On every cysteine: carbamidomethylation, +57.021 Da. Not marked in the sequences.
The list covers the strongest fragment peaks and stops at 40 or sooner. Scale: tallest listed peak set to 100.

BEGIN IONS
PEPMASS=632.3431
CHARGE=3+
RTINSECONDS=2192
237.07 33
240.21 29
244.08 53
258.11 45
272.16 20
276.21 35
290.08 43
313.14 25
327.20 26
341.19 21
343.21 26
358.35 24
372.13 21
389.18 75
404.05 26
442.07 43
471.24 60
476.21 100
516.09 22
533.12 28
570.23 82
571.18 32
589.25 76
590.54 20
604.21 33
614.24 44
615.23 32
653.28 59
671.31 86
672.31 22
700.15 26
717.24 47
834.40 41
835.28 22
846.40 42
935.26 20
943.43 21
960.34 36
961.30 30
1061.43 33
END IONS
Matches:
#1 KGTALVTYTNEQLSLEK (99%)
Mods: none; Calculated mass: 1894.0048 Da; Precursor mass error: +1.4 ppm; Bond coverage: 11 of 16; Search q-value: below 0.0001; Protein match: Putative efflux system component YknX (yknX, O31710); Protein positions: 87-103
Explained peaks: 276.21 = y2, 389.18 = y3, 476.21 = y4, 589.25 = y5, 717.24 = y6, 846.40 = y7, 960.34 = y8, 1061.43 = y9, 471.24 = b5, 570.23 = b6, 671.31 = b7, 834.40 = b8, 372.13 = y3-NH3, 943.43 = y8-NH3, 341.19 = b4-NH3, 571.18 = b6 M+1, 672.31 = b7 M+1, 835.28 = b8 M+1

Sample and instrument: Organism(s): Bacillus subtilis subsp. subtilis NCIB 3610 = ATCC 6051 = DSM 10. Recorded for this sample: strain: NCIB 3610; material: pellicle biofilm cells; time: 28 h. Proteolysis: trypsin. Fragmentation used: HCD. Fragment masses are of low resolution, good to about 0.5 m/z.